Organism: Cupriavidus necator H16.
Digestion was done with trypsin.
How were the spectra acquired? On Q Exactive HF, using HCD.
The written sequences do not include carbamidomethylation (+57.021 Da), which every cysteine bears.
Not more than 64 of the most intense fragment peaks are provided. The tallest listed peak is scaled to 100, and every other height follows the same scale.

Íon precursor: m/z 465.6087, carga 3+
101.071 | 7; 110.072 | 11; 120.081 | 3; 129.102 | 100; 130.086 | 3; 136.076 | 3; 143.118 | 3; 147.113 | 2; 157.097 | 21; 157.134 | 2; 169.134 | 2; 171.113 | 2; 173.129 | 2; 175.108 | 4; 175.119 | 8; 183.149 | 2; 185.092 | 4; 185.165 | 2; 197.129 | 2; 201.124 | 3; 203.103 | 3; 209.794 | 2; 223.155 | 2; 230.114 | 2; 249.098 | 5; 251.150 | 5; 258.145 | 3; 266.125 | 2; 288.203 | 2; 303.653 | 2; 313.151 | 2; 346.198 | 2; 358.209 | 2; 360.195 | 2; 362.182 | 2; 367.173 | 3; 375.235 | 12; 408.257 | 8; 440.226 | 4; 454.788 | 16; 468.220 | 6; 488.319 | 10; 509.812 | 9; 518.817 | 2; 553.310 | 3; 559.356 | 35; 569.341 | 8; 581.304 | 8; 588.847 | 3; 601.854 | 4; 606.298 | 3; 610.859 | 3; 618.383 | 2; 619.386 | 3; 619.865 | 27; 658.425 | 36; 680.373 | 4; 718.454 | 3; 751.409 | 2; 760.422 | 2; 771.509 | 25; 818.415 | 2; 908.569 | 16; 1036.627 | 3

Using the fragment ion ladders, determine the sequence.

With a charge of 3+, the precursor at m/z 465.6087 amounts to 1393.804 Da as a neutral molecule.

y series read C-terminus first; origin at water plus a proton (19.018):
y1 175.119: +156.101 = R
y2 288.203: +113.084 = L/I
y3 375.235: +87.032 = S
y4 488.319: +113.084 = L/I
y5 559.356: +71.037 = A
y6 658.425: +99.069 = V
y7 771.509: +113.084 = L/I
y8 908.569: +137.060 = H
y9 1036.627: +128.058 = Q
Gap from the last y ion to MH+: 358.18 = an unassigned stretch

b ions in order from the N-terminus, measured from a proton (1.007):
b 157.097: +156.090 = possibly R, or G + V (order not shown)
b 258.145: +101.048 = T

b 258.145 plus y 1036.627 differs from the neutral mass plus two protons by 101.05 = T

Combined: [gap 156.090]TTQHLVALSLR. These steps give only the mass of each gap. I and L are not distinguished.

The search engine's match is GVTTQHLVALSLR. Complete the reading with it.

The gap of 156.090 is GV, calculated 156.090.
Calculated mass 1393.804 Da; observed 1393.804 Da.

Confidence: 0.99
Identified fragments:
m/z 129.102: a2
m/z 658.425: y6
m/z 559.356: y5
m/z 619.865: y11++
m/z 771.509: y7
m/z 157.097: b2
m/z 908.569: y8
m/z 454.788: y8++
m/z 375.235: y3
m/z 110.072: H immonium
m/z 488.319: y4
m/z 509.812: y9-H2O++
m/z 175.119: y1
m/z 569.341: y10++
m/z 101.071: Q immonium
m/z 468.220: int. TTQH
m/z 251.150: int. HL
m/z 185.092: int. TT-H2O
m/z 175.108: int. TT-CO
m/z 601.854: b12-H2O++
m/z 367.173: int. TQH
m/z 606.298: b6-H2O
m/z 1036.627: y9
m/z 143.118: int. VA-CO
m/z 201.124: int. VT
m/z 203.103: int. TT
m/z 610.859: b12++
m/z 258.145: b3
m/z 303.653: b6-H2O++
m/z 173.129: int. VT-CO
m/z 223.155: int. HL-CO
m/z 288.203: y2
m/z 518.817: y9++
m/z 360.195: b7-H2O++
m/z 230.114: int. TQ
m/z 266.125: int. QH
m/z 358.209: y3-NH3
m/z 171.113: int. VA